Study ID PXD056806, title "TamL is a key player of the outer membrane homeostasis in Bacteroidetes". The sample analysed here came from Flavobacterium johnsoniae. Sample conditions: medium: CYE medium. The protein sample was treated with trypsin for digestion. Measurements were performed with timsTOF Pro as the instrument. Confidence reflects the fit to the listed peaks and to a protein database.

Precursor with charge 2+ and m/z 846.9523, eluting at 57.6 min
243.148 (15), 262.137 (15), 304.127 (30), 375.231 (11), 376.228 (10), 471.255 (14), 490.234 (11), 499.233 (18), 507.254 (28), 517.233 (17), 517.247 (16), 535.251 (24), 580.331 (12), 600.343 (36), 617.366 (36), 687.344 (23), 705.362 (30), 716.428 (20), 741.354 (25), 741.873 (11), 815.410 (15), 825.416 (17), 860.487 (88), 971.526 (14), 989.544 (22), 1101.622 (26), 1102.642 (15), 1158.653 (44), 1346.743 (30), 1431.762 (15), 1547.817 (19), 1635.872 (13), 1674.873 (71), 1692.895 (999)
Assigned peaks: 262.137 [y2] | 375.231 [y3] | 617.366 [y5] | 716.428 [y6] | 860.487 [y8] | 1101.622 [y10] | 1158.653 [y11] | 1635.872 [y16] | 535.251 [b6] | 705.362 [b8] | 1431.762 [b15] | 600.343 [y5-NH3] | 971.526 [y9-NH3] | 517.247 [b6-H2O] | 687.344 [b8-H2O] | 815.410 [b9-H2O] | 507.254 [a6] | 1692.895 [p] | 471.255 [internal NKID]
Best candidate: GSGFSVGLQGSVNKIDK (99%)
Modified residues: none
Precursor error: +3.4 ppm
Explained intensity: 82%
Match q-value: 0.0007
Precursor neutral mass: 1691.890 Da
Residues the ladder does not order: S2-V6, G10-S11, N13-K14, D16-K17